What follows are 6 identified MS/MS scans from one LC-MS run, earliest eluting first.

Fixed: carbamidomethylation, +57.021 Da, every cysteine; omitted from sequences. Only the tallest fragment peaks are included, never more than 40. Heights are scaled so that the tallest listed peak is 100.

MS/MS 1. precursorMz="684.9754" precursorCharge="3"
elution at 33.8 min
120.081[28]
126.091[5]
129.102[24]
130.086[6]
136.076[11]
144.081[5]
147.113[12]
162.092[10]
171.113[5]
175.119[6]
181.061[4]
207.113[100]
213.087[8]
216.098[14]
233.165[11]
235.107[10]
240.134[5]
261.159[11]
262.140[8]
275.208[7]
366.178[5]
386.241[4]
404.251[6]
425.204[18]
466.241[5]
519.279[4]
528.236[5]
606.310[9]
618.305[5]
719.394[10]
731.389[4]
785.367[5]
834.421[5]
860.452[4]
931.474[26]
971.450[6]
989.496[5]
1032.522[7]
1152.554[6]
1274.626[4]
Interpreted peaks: 120.081: immonium F, 129.102: y1-H2O+, 130.086: y1-NH3+, 147.113: y1+, 207.113: a2+, 213.087: internal-PD, 235.107: b2+, 275.208: y2+, 386.241: y3-H2O+, 404.251: y3+, 466.241: y8++, 519.279: y4+, 606.310: y5+, 719.394: y6+, 834.421: y7+, 931.474: y8+, 1032.522: y9+, 1274.626: y12+
Top candidate: SFGGGNDGSGGQTPDLSDEKK 99%

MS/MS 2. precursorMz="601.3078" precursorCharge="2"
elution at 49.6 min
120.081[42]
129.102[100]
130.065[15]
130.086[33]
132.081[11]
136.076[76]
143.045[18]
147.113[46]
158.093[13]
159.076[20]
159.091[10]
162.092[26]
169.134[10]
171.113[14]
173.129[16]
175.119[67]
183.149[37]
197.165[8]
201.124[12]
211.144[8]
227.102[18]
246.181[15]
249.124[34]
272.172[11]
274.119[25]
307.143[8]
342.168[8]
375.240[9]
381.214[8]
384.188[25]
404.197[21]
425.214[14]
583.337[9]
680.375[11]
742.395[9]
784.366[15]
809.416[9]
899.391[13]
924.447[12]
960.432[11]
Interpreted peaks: 120.081: immonium F, 129.102: y1-H2O+, 130.086: y1-NH3+, 147.113: y1+, 381.214: y3+, 960.432: y8+
Top candidate: KLSEDFTSFK 90%

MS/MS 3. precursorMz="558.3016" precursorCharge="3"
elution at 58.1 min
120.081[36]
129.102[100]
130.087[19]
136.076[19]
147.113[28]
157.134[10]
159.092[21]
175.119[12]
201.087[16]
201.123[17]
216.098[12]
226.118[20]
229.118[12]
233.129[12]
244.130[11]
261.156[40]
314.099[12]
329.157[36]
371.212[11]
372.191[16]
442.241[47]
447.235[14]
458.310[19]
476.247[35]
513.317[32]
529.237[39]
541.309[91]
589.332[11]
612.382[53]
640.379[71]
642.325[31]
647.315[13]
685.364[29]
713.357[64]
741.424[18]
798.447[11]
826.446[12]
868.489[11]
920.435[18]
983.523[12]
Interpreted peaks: 129.102: y1-H2O+, 130.087: y1-NH3+, 147.113: y1+, 201.123: internal-LS, 216.098: internal-SQ, 229.118: internal-DL, 244.130: y2-NH3+, 261.156: y2+, 329.157: b3+, 372.191: y3-NH3+, 442.241: b4+, 476.247: y4+, 513.317: a5+, 541.309: b5+, 589.332: y5+, 612.382: a6+, 640.379: b6+, 868.489: b8+, 920.435: y8+, 983.523: b9+
Top candidate: RGDLVVIDDTLSQNK 99%

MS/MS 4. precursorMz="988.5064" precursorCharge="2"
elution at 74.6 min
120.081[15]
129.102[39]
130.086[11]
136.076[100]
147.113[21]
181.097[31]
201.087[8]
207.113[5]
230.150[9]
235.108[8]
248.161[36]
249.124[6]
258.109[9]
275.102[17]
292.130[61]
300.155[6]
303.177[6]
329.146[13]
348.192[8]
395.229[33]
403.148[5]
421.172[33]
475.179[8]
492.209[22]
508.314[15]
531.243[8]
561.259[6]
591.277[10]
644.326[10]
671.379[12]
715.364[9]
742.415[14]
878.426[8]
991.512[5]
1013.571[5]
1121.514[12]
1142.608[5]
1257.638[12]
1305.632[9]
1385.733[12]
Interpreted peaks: 120.081: immonium F, 129.102: y1-H2O+, 130.086: y1-NH3+, 136.076: immonium Y, 147.113: y1+, 201.087: internal-EA, 207.113: internal-AY-CO, 230.150: y2-H2O+, 235.108: internal-AY, 248.161: y2+, 249.124: internal-FT, 258.109: internal-QE, 275.102: b2-NH3+, 292.130: b2+, 300.155: internal-EAV, 329.146: internal-QEA, 348.192: internal-IAY, 395.229: y3+, 403.148: internal-DESA, 421.172: b3+, 475.179: b4-NH3+, 492.209: b4+, 508.314: y4+, 561.259: b10++, 591.277: b5+, 671.379: y5+, 742.415: y6+, 1013.571: y9+, 1121.514: b10+, 1142.608: y10+, 1257.638: y11+, 1305.632: b12+, 1385.733: y12+
Top candidate: YQEAVKDESAIAYLFTK 99%

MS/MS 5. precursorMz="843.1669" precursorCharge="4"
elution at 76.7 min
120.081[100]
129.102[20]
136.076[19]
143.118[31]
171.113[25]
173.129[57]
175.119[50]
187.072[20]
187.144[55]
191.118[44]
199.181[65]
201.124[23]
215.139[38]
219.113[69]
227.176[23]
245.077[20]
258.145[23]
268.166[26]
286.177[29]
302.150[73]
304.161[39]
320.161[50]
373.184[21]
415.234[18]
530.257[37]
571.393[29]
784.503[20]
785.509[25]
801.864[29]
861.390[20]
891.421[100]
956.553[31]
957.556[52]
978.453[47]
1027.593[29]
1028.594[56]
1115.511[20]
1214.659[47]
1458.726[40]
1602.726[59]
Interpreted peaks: 120.081: immonium F, 136.076: immonium Y, 143.118: internal-AV-CO, 171.113: internal-AV, 173.129: internal-SL-CO, 175.119: y1+, 187.072: internal-DA, 187.144: internal-TI-CO, 191.118: a2+, 201.124: internal-SL, 215.139: internal-TI, 219.113: b2+, 258.145: internal-AVS, 268.166: internal-ATI-H2O, 286.177: internal-ATI, 302.150: b3-H2O+, 304.161: y2+, 320.161: b3+, 415.234: b4-H2O+, 530.257: y4+, 801.864: y14++, 861.390: y15-H2O++, 891.421: y7+, 978.453: y8+, 1115.511: y9+, 1602.726: y14+
Top candidate: FATIAVSLGDAETLIQHPASMTHSPYTPEER 90%
Looks chimeric with: LLDEGEAGDNVGLLLR (2+, m/z 842.45): 227.176: b2+, 571.393: y5+, 784.503: y7+, 956.553: y9+, 1027.593: y10+

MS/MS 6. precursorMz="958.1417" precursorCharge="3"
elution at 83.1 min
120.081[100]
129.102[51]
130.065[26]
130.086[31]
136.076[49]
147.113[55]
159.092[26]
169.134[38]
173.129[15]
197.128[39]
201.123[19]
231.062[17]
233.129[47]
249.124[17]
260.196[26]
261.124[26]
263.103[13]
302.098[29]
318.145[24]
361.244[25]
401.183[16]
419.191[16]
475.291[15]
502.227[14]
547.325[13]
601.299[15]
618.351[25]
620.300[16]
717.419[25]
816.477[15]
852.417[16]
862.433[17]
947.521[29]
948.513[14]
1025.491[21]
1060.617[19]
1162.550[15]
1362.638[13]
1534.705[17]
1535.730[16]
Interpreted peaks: 120.081: immonium F, 129.102: y1-H2O+, 130.086: y1-NH3+, 136.076: immonium Y, 147.113: y1+, 159.092: immonium W, 169.134: a2+, 173.129: internal-TV-CO, 197.128: b2+, 201.123: internal-TV, 233.129: internal-PY-CO, 249.124: internal-TF, 260.196: y2+, 261.124: internal-PY, 318.145: internal-PYG, 361.244: y3+, 419.191: internal-PYGT, 547.325: y4+, 601.299: b6-H2O+, 862.433: y7+, 1025.491: y8+, 1162.550: y9+, 1362.638: y11+, 1534.705: y13+
Top candidate: VPYGTTVTFTATVTAAEHYADEWTIK 90%

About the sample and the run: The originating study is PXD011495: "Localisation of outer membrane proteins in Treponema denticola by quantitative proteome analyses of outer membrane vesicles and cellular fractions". Taxonomy: Treponema denticola ATCC 35405. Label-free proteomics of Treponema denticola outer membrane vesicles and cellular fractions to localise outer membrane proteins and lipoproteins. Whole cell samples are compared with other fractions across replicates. Sample details: strain: ATCC 35405. Protease for the digest: trypsin. Spectra from Q Exactive, fragmentation method HCD.